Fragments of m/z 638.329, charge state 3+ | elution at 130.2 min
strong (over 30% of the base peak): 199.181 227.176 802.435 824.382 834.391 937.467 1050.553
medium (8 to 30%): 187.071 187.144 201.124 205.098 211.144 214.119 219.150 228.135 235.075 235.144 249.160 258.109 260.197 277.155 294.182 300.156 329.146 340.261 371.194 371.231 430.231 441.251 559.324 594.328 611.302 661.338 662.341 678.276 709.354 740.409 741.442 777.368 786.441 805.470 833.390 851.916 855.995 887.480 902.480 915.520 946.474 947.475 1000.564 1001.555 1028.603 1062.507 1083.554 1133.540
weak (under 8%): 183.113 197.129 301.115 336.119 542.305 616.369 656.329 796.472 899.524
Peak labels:
y4: 430.231
y7: 786.441
y8: 899.524
y8-H2O++: 441.251
a2: 219.150
Matches:
* FVSM[Oxidation]YGDVVLDLKPADK: toss-up
Observed mass: 1911.965 Da
Probable co-eluting peptide: LLIIDDNGYLK, charge 2, m/z 638.86; its peaks: b2 227.176, y2 260.197, b3 340.261, y5 594.328, y6 709.354, y7 824.382, y8 937.467, y9 1050.553

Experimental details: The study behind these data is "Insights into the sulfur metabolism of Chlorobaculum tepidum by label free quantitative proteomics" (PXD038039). Material from Chlorobaculum tepidum TLS was analysed. The sample: material: whole cell lysate; time: 20 hours post incubation. Proteolysis was carried out with trypsin. Frag. method: HCD.